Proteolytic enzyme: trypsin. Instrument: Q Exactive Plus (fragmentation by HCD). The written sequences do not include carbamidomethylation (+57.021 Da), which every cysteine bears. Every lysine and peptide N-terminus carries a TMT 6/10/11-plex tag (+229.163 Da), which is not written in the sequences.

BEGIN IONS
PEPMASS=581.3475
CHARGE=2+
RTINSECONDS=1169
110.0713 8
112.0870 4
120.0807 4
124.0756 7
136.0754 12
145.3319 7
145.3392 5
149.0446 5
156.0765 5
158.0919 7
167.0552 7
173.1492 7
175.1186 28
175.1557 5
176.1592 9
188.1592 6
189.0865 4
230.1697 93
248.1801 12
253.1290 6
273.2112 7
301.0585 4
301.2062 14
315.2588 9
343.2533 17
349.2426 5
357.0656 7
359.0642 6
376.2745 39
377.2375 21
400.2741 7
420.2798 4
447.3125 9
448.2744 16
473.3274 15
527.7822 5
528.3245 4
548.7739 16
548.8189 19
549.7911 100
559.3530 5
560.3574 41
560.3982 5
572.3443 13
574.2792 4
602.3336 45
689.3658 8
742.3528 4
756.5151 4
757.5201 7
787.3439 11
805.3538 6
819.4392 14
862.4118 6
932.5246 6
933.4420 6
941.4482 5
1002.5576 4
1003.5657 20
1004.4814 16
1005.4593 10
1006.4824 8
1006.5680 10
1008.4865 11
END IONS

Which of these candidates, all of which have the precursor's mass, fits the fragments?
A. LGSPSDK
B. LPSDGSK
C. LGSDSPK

Pick C, LGSDSPK.

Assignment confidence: 0.99
Interpreted peaks:
* 230.1697 = whole tag
* 315.2588 = a1
* 343.2533 = b1
* 376.2745 = y1
* 400.2741 = b2
* 473.3274 = y2
* 560.3574 = y3
* 572.3443 = precursor-H2O++
* 602.3336 = b4
* 689.3658 = b5
* 819.4392 = y6